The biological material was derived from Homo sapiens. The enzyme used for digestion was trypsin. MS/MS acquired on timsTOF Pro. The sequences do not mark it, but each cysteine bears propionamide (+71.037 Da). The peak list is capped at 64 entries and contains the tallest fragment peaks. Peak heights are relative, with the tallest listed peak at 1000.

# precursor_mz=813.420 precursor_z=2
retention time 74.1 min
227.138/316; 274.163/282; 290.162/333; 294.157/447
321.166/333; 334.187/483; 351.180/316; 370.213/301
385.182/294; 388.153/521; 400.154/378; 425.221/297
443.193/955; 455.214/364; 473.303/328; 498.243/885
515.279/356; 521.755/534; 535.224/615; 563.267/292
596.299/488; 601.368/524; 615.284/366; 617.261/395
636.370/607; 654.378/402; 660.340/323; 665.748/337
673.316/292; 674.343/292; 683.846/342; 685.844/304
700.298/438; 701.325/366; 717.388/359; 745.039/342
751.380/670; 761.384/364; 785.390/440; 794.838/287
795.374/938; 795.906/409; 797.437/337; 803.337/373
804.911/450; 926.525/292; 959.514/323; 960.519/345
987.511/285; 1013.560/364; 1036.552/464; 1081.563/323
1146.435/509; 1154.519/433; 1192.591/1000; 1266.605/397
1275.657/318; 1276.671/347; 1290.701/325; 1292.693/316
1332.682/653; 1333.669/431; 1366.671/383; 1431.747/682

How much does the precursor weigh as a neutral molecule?
Result 1624.825 Da; calc: (m/z − 1.00728) × 2.

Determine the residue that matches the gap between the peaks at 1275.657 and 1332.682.
The gap amounts to 57.025; the matching residue is glycine (G) at residue mass 57.021.

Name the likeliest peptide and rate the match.
GHVGFDSLPDQLVNK, probability 0.99

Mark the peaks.
473.303 y4; 601.368 y5; 926.525 y8; 1013.560 y9; 1275.657 y11; 1332.682 y12; 1431.747 y13; 294.157 b3; 351.180 b4; 498.243 b5; 700.298 b7; 1266.605 b12; 795.374 b8-18; 674.343 b13-18(2+); 804.911 precursor-17(2+); 1276.671 y11 13C

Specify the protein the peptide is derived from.
Septin-6 (SEPTIN6, Q14141), residues 21 to 35; it is shared, with other genes numbering 1.

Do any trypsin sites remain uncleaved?
There are none.

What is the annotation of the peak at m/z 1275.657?
Peak m/z 1275.657 -> y11: the last 11 residues (FDSLPDQLVNK), charge 1+.

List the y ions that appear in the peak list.
y4, y5, y8, y9, y11, y12 and y13.